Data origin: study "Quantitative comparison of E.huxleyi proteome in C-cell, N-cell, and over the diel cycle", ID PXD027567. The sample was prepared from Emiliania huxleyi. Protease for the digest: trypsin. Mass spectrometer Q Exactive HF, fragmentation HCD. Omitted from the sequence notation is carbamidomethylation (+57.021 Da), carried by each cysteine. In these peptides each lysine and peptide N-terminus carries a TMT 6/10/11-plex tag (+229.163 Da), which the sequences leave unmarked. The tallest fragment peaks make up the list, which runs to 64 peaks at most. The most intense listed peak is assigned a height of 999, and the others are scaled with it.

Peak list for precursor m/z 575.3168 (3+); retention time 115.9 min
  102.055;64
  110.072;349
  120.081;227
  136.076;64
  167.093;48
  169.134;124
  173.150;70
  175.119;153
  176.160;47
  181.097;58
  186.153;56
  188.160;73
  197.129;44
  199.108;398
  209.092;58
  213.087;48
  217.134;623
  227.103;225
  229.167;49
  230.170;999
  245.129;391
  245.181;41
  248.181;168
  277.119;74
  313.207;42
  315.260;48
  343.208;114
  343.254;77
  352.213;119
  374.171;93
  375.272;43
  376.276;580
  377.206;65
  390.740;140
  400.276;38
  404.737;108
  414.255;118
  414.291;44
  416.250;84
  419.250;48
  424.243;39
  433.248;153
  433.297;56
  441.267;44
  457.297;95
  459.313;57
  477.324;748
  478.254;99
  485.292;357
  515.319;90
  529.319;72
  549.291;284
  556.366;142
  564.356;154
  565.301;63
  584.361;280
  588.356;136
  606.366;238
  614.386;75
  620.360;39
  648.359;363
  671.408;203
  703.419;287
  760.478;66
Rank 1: M[+15.9949]TAVPFEPETK
Estimated probability: 0.99
PTMs: oxidation on M1
Formula: C72[13C]8H128N14[15N]2O23S
Mass error: +1.0 ppm
Cleavages seen: 8 of 10
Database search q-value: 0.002
Protein match: Uroporphyrinogen decarboxylase (UROD1, R1G0H9)
Species: Emiliania huxleyi
Identified fragments: imm(E) = 102.055; imm(F) = 120.081; tag ion = 230.170; y4-H2O^2 = 343.208; y4^2 = 352.213; internal-PFE = 374.171; y1 = 376.276; b1 = 377.206; b2-CH4SO = 414.255; y2-H2O = 459.313; y2 = 477.324; b2 = 478.254; b3-CH4SO = 485.292; b3 = 549.291; b4-CH4SO = 584.361; y3-H2O = 588.356; y3 = 606.366; a4 = 620.360; b4 = 648.359; y4 = 703.419